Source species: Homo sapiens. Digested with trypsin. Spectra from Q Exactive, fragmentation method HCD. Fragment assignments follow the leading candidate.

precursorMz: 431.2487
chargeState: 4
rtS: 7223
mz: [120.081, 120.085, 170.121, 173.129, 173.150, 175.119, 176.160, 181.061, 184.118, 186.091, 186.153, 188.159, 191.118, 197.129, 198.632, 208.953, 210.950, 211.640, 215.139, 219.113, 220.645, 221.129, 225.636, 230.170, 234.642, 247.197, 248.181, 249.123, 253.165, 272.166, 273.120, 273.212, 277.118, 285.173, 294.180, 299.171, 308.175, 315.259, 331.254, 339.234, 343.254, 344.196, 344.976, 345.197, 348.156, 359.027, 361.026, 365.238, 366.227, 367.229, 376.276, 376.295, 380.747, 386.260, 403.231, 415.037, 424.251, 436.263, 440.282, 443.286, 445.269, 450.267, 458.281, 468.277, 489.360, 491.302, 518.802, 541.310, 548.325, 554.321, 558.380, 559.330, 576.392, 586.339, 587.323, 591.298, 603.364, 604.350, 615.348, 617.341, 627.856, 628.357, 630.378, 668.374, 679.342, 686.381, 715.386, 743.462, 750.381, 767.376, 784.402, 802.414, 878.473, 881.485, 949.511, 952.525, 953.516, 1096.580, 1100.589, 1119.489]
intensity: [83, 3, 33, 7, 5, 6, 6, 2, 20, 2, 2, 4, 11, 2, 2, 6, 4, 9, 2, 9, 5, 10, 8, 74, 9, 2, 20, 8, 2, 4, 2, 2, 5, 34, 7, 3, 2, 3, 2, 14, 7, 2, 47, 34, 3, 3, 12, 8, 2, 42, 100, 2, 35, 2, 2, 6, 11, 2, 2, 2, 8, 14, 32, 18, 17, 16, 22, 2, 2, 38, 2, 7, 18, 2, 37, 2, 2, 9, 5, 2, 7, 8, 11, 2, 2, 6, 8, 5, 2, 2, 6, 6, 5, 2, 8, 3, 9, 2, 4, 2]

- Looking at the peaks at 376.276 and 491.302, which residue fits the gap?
  The residue matching the gap of 115.026 is aspartate (D), residue mass 115.027.

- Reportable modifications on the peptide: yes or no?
  Yes, as follows: a TMT 6/10/11-plex tag on the N-terminus and a TMT 6/10/11-plex tag on K10.

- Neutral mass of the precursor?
  Result 1720.966 Da; calc: (m/z − 1.00728) × 4.

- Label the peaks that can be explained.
  y1 = 376.276; y2 = 491.302; y4++ = 380.747; y5++ = 445.269; y6++ = 518.802; y7++ = 554.321; y8++ = 627.856; b1 = 367.229; b1++ = 184.118; b2 = 468.277; b2++ = 234.642; b3 = 615.348; b3++ = 308.175; b4 = 686.381; y3-NH3 = 630.378; y4-NH3 = 743.462; y5-H2O++ = 436.263; b2-H2O = 450.267; b2-H2O++ = 225.636; b3-H2O++ = 299.171; b4-H2O = 668.374; a1 = 339.234; a2 = 440.282; internal FA-CO = 191.118; internal FA = 219.113; internal TF-CO = 221.129; internal TF = 249.123; internal FE = 277.118; internal AFE = 348.156; immonium F = 120.081; intact tag = 230.170; y8++ isotope = 628.357

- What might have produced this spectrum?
  [TMT6plex]-HTFAFELRDK[TMT6plex] [0.99]

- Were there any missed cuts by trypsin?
  1, after R8.